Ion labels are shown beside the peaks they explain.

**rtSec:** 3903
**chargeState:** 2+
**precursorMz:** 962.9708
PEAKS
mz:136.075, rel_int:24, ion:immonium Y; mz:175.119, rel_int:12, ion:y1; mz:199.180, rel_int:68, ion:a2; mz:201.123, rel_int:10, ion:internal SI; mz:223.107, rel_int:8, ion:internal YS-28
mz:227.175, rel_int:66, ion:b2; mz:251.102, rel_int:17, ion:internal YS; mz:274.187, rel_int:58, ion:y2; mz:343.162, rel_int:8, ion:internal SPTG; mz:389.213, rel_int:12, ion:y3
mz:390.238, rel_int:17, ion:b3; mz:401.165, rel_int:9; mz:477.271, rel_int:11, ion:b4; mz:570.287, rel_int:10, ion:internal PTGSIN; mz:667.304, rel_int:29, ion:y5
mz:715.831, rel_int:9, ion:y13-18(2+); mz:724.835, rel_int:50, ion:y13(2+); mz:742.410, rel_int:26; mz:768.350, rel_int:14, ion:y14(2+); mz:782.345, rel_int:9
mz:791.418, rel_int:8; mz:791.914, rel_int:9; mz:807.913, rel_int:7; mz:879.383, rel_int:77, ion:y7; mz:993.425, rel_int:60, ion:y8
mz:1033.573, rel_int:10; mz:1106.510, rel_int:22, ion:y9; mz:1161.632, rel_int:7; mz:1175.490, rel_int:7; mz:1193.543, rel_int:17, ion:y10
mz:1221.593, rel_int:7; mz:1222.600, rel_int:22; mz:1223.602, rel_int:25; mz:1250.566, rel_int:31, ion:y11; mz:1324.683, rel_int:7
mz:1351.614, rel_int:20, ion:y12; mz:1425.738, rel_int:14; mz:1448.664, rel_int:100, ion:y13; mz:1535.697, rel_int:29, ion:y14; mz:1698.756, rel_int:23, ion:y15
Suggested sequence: LIYSPTGSINPDYDDVR, firm, 99%
Monoisotopic mass: 1923.9214 Da | Share of listed intensity explained: 83% | Observed mass: 1923.927 Da | Order not shown by the fragments: P11-D12, Y13-D14
Likely also present: DIDGVTYQYKPIRDEL, 2+, precursor 962.99. Ions: 401.165 is b4 | 742.410 is y6 | 1033.573 is y8 | 1161.632 is y9 | 1324.683 is y10 | 1425.738 is y11

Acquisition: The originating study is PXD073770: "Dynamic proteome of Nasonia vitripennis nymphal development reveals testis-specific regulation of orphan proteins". Organism: Nasonia vitripennis. Digested with trypsin. Instrument = Q Exactive HF.